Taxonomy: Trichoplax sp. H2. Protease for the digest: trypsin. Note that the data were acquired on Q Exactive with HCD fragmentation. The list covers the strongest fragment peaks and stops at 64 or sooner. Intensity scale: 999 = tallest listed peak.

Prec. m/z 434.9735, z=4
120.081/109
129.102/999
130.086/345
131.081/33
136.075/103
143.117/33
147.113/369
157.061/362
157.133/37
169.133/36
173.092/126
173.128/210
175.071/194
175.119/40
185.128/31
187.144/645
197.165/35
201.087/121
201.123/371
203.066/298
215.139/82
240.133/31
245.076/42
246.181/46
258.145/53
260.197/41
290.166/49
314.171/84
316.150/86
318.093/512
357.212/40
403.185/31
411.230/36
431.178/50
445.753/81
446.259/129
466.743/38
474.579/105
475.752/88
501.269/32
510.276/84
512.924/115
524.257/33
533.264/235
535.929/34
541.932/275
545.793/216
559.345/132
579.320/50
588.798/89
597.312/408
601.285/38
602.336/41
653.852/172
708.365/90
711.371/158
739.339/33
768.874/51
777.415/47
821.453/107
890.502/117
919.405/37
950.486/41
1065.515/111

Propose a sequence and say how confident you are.
ISDDIKDEIERFEK
Posterior probability: 99%

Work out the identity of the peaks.
| m/z | ion |
|---|---|
| 120.08 | immonium F |
| 129.10 | y1-H2O |
| 130.09 | y1-NH3 |
| 147.11 | y1 |
| 173.13 | a2 |
| 175.07 | internal SD-CO |
| 201.12 | b2 |
| 203.07 | internal SD |
| 245.08 | internal DE |
| 258.15 | y2-H2O |
| 290.17 | y4^2+ |
| 316.15 | b3 |
| 318.09 | internal SDD |
| 357.21 | internal DIK |
| 403.19 | a4 |
| 411.23 | y6^2+ |
| 431.18 | b4 |
| 466.74 | y7-H2O^2+ |
| 474.58 | y11^3+ |
| 475.75 | y7^2+ |
| 512.92 | y12^3+ |
| 524.26 | y8-H2O^2+ |
| 533.26 | y8^2+ |
| 541.93 | y13^3+ |
| 579.32 | y4 |
| 588.80 | y9-NH3^2+ |
| 597.31 | y9^2+ |
| 653.85 | y10^2+ |
| 708.37 | y5 |
| 711.37 | y11^2+ |
| 768.87 | y12^2+ |
| 821.45 | y6 |
| 950.49 | y7 |
| 1065.52 | y8 |